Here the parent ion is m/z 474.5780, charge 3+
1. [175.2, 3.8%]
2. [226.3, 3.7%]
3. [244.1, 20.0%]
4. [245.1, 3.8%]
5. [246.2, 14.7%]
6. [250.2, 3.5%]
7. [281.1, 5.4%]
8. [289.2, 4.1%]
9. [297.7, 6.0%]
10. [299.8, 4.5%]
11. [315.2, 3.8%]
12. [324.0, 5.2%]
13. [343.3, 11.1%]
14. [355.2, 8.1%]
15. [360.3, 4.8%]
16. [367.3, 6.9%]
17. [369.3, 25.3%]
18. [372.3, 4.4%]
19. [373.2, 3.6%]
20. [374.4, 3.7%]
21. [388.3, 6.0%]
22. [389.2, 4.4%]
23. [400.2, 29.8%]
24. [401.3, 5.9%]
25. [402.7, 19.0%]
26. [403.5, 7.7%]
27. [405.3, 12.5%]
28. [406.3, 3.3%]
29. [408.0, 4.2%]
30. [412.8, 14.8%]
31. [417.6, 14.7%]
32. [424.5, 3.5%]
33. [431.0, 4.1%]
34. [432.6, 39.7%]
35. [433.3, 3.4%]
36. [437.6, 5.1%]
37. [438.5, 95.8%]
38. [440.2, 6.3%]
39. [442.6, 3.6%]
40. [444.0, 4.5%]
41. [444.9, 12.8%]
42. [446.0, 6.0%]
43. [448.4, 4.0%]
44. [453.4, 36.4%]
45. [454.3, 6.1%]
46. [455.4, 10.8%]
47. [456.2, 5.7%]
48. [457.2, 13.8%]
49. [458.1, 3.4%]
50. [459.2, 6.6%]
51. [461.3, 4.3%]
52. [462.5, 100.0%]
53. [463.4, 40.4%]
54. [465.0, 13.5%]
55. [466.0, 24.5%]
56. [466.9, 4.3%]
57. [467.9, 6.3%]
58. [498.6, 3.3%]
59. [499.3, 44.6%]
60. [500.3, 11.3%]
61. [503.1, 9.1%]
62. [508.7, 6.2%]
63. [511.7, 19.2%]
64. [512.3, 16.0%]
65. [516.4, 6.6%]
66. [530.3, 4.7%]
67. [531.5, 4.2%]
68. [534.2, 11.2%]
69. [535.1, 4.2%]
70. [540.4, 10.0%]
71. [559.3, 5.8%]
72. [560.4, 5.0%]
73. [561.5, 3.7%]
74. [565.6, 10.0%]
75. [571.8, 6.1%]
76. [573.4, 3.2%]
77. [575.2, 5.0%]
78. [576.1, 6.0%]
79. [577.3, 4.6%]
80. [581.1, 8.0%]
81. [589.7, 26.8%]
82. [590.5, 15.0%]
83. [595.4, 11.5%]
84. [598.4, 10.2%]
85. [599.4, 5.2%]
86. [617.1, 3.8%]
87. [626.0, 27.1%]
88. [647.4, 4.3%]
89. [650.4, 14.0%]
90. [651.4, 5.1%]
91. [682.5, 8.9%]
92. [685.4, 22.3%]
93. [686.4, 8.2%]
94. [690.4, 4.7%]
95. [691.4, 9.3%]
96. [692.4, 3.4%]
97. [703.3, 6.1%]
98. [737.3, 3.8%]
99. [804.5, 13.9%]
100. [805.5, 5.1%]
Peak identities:
m/z 244.1: y2
m/z 343.3: y3 or y7++
m/z 369.3: b6++
m/z 400.2: y4
m/z 401.3: y4 isotope
m/z 412.8: b7++
m/z 453.4: b8-H2O++
m/z 462.5: b8++
m/z 499.3: y5
m/z 500.3: y5 isotope
m/z 511.7: b9++
m/z 540.4: b10++
m/z 589.7: b11++
m/z 598.4: y6
m/z 599.4: y6 isotope
m/z 685.4: y7
m/z 686.4: y7 isotope
m/z 737.3: b6
Matches:
1. QHDVPC(cam)SVVGVPK (99%)
PTMs: carbamidomethylation on C6; Chemical formula: C61H100N18O19S; Precursor mass error: -0.8 ppm; Explained intensity: 35%; Bond coverage: 6 of 12; Protein: Phosphofructokinase domain-containing protein (CHLRE_12g553250v5, A8IYM0); Residues: 271-283; Precursor neutral mass: 1420.712 Da

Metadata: The specimen is from Chlamydomonas reinhardtii. Recorded for this sample: run type: fraction series; strain: UTEX 2337 (cell wall-less); material: whole cells; extract: nuclear extract (CelLytic PN kit); method: size exclusion fractionation (BioSep-SEC-s4000), Orbitrap Fusion; fraction: 27. Enzymatic digestion was performed using trypsin. Fragment tolerance: 0.5 m/z.